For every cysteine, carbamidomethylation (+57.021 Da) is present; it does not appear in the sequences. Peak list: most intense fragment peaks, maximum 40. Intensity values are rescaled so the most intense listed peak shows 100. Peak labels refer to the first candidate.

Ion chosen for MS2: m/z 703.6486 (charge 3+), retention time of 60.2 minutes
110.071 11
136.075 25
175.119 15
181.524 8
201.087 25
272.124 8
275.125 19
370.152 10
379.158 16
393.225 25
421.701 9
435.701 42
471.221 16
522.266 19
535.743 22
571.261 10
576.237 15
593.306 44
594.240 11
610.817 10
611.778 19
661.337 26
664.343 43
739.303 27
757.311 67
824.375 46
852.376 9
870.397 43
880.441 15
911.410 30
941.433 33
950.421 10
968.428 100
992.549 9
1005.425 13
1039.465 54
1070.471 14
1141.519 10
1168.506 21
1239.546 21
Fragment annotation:
110.071 imm H
136.075 imm Y
175.119 y1
201.087 int(AE)
272.124 int(AEA)
275.125 b2
370.152 b6-H2O(2+)
379.158 b6(2+)
393.225 y3
435.701 b7(2+)
471.221 b8(2+)
522.266 y4
535.743 b9(2+)
571.261 b10(2+)
576.237 b5-H2O
593.306 y5
594.240 b5
664.343 y6
739.303 b6-H2O
757.311 b6
824.375 y7
852.376 b7-H2O
870.397 b7
911.410 y8
941.433 b8
950.421 y9-H2O
968.428 y9
1039.465 y10
1070.471 b9
1141.519 b10
1168.506 y11
1239.546 y12
Candidate peptides:
* HHSMTYLAEAGSCAAEFAR - confident, 99%
PTMs: only the fixed ones; Precursor mass error: +1.7 ppm; Matched intensity: 89%; Neutral mass: 2107.924 Da; Order not shown by the fragments: S3-T5, F17-A18

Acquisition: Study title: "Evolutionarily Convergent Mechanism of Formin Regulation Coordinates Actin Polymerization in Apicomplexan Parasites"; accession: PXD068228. The sample originates from Toxoplasma gondii ME49. Conditions of this sample: strain: ME49; extract: in-gel tryptic digest. Protease used: trypsin. Instrument = Orbitrap Eclipse.